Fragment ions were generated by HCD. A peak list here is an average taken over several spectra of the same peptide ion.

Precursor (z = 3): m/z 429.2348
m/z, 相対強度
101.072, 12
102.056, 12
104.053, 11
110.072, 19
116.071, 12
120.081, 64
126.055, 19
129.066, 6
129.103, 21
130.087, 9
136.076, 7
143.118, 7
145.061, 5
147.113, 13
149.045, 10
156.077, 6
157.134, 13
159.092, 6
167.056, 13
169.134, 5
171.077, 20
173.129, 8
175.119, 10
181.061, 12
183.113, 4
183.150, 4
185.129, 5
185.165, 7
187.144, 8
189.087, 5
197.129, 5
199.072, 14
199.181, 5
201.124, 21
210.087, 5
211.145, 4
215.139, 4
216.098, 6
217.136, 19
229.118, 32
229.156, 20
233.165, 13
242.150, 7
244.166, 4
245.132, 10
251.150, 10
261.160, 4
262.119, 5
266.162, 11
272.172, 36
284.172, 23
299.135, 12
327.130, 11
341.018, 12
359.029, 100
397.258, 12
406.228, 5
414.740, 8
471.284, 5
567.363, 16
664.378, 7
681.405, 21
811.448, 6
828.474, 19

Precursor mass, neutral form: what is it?
First m/z − 1.00728, then × 3: 1284.683 Da.

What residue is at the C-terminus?
Lysine, K.

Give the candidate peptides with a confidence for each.
ESGAIFNGIIHK, firm, 99%

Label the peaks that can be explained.
y1 (147.113), y2 (284.172), y3 (397.258), y5 (567.363), y6 (681.405), y7 (828.474), y7^2 (414.740), y8^2 (471.284), y1-H2O (129.103), y1-NH3 (130.087), y2-H2O (266.162), y6-NH3 (664.378), y7-NH3 (811.448), y7-NH3^2 (406.228), b2-H2O (199.072), b4-H2O (327.130), a1 (102.056), a2 (189.087), int(SGA) (216.098), int(GAI) (242.150), H immonium (110.072), F immonium (120.081)

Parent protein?
Ribosomal RNA large subunit methyltransferase F (rlmF, P75782), residues 164 to 175.

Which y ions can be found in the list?
y1, y2, y3, y5, y6, y7 and y8.